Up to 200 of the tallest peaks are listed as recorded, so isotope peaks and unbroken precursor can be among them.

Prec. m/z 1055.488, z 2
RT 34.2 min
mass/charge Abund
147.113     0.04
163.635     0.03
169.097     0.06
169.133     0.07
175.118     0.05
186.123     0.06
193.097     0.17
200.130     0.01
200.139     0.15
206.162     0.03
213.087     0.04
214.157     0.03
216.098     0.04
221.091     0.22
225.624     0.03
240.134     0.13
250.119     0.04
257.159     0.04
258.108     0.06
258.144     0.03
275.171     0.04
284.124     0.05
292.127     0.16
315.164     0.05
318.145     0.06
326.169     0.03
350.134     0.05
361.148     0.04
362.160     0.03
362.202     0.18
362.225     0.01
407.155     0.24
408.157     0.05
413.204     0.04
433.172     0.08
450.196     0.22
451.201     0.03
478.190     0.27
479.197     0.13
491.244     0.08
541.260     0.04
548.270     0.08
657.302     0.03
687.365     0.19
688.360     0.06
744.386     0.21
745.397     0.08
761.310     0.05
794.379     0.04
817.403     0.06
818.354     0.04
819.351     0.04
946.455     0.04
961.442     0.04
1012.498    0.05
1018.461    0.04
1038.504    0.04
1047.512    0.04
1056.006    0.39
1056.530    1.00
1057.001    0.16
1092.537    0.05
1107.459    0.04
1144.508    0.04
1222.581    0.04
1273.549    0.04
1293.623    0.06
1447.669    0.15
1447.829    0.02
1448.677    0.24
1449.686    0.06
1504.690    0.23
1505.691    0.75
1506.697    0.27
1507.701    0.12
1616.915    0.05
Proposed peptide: GYADAKPDAEFSNPVE[Carbamidomethyl]SQK [60%]
Neutral mass: 2108.961 Da
Ions assigned:
b_5 478.190
b_4 407.155
y_13 1504.690
b_2 221.091
a_5 450.196
y_6 744.386
y_3 362.202
a_2 193.097
b_3 292.127
b_5 iso1 479.197
y_4 548.270
int ADA 258.108
int PDA 284.124
int DAK 315.164
b_4 iso1 408.157
y_9 1092.537
int YAD 350.134
b_10 1018.461
y_2 275.171
y_1 147.113
b_8 818.354
y_2-H2O 257.159
y_2-NH3 258.144
a_5 iso1 451.201

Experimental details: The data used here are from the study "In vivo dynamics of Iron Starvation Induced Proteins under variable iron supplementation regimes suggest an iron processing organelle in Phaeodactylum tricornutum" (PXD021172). Sample organism: Phaeodactylum tricornutum. Conditions of this sample: material: cells. Proteins were cut into peptides with trypsin. Spectrometer: Q Exactive Plus.